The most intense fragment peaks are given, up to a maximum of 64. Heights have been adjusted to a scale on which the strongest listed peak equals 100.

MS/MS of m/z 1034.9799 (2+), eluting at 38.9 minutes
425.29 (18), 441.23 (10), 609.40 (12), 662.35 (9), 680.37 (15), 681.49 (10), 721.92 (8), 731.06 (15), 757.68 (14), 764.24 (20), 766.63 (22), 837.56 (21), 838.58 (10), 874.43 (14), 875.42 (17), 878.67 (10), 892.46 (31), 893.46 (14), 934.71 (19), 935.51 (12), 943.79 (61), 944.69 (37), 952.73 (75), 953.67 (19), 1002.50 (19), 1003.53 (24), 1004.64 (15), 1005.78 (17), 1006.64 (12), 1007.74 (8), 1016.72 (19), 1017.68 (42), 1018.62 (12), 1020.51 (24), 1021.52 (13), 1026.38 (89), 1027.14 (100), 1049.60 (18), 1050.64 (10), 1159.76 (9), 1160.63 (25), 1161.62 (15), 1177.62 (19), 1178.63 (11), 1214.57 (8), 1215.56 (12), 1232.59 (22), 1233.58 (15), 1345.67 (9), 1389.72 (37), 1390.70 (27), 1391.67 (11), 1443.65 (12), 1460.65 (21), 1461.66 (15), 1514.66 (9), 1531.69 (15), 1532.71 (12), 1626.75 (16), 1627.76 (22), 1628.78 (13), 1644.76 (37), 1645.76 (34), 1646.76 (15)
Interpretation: (ac)-NGTLDHPDQPDLDAIKMF
ID confidence: secure
Lower-ranked matches: nothing close
Modified residues: acetylation on the N-terminus
Precursor error: -5.8 ppm
Share of listed intensity explained: 65%
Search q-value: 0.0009
Protein match: CUGBP Elav-like family member 1 (CELF1, Q92879)
Observed mass: 2067.945 Da
Order taken from the database: N1-H6, P7-D8, P10-D11, K16-F18
Peak assignments: {"425.29": "y3", "609.40": "y5", "662.35": "b6-H2O", "680.37": "b6", "721.92": "b13-H2O++", "731.06": "b13++", "837.56": "y7", "838.58": "y7 iso1", "874.43": "b8-H2O", "875.42": "b8-NH3", "892.46": "b8", "893.46": "b8 iso1", "952.73": "b17++ or y8", "1002.50": "b9-H2O", "1003.53": "b9-NH3", "1004.64": "b9-NH3 iso1", "1020.51": "b9", "1021.52": "b9 iso1", "1026.38": "prec-H2O++", "1049.60": "y9", "1050.64": "y9 iso1", "1160.63": "y10-NH3", "1161.62": "y10-NH3 iso1", "1177.62": "y10", "1178.63": "y10 iso1", "1214.57": "b11-H2O", "1215.56": "b11-NH3", "1232.59": "b11", "1233.58": "b11 iso1", "1345.67": "b12", "1389.72": "y12", "1390.70": "y12 iso1", "1443.65": "b13-NH3", "1460.65": "b13", "1461.66": "b13 iso1", "1514.66": "b14-NH3", "1531.69": "b14", "1532.71": "b14 iso1", "1626.75": "b15-H2O", "1627.76": "b15-NH3", "1628.78": "b15-NH3 iso1", "1644.76": "b15", "1645.76": "b15 iso1"}

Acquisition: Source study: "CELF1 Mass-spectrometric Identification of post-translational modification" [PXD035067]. In terms of species, the sample is from Homo sapiens. Sample conditions: strain: MCF-10A; material: cells, GFP-CELF1 immunoprecipitate gel band; genotype: overexpression of GFP-tagged wild-type CELF1; extract: chymotrypsin digest. For digestion, chymotrypsin was used. Instrument: Orbitrap Fusion Lumos, CID. MS2 resolution: low (0.5 m/z tolerance).